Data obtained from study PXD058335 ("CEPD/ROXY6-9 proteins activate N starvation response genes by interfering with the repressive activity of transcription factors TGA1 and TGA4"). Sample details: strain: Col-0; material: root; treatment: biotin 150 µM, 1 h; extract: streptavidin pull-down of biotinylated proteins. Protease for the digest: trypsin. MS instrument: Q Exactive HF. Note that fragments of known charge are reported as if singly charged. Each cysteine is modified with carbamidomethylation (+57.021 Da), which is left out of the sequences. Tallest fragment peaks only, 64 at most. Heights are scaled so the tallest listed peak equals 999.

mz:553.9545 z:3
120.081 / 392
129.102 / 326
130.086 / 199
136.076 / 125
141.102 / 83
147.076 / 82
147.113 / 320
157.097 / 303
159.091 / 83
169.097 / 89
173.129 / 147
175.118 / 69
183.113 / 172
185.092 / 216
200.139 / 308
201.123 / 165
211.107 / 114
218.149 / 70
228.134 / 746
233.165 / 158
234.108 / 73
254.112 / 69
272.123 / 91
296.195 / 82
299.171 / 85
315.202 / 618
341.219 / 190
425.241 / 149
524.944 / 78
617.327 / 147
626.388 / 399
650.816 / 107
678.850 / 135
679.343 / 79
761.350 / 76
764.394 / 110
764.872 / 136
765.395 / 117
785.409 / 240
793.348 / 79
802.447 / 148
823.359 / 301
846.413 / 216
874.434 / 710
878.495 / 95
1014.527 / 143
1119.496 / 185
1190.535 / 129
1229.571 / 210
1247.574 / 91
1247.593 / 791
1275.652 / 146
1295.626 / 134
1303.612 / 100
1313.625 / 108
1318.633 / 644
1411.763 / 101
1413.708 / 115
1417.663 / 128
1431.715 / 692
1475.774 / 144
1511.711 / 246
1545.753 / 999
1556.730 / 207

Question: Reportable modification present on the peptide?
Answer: Yes: oxidation on M7.

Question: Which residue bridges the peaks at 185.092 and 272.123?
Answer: Here the gap is 87.031, a match for serine (S) with its residue mass of 87.032.

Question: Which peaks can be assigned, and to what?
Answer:
- y(3), 315.20
- y(6), 626.39
- imm(F), 120.08
- y(1)-H2O, 129.10
- y(1), 147.11
- y(2)-H2O, 200.14
- a(2), 157.10
- b(2), 185.09
- y(1)-NH3, 130.09
- y(2)-NH3, 201.12
- y(11), 1275.65
- y(13), 1475.77
- y(13)-CH4SO, 1411.76
- b(3), 272.12
- y(14)^3, 524.94
- y(2), 218.15
- b(3)-H2O, 254.11

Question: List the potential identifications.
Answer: SPSLFAM[Oxidation]HFPTIPAK - 0.99